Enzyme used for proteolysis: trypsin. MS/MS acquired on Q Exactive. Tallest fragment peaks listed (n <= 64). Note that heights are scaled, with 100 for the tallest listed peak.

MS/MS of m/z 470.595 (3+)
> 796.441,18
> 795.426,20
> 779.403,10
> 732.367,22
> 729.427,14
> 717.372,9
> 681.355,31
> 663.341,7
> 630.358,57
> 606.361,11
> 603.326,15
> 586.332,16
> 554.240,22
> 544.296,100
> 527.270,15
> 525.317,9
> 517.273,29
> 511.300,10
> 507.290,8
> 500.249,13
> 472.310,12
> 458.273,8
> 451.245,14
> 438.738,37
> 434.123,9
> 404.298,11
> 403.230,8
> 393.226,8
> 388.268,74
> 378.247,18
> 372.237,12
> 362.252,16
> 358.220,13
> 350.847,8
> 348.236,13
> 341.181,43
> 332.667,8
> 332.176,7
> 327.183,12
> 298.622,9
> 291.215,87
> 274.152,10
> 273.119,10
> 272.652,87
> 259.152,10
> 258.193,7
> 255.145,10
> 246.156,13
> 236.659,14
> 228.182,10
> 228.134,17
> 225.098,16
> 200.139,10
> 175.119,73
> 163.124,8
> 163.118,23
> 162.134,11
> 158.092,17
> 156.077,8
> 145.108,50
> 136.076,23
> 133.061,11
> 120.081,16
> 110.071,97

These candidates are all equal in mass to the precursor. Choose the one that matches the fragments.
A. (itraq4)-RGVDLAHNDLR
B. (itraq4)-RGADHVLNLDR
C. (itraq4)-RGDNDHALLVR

B: (itraq4)-RGADHVLNLDR.

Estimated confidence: near certain, 99%
Peak labels: y1 175.119 | y3 403.230 | y4 517.273 | y5 630.358 | y6 729.427 | b4 544.296 | b4(2+) 272.652 | b5 681.355 | b5(2+) 341.181 | y1-NH3 158.092 | y2-NH3 273.119 | y4-NH3 500.249 | b4-NH3 527.270 | b5-H2O 663.341 | b5-H2O(2+) 332.176 | b5-NH3(2+) 332.667 | internal LN-CO 200.139 | internal LN 228.134 | immonium H 110.071 | cleaved tag 145.108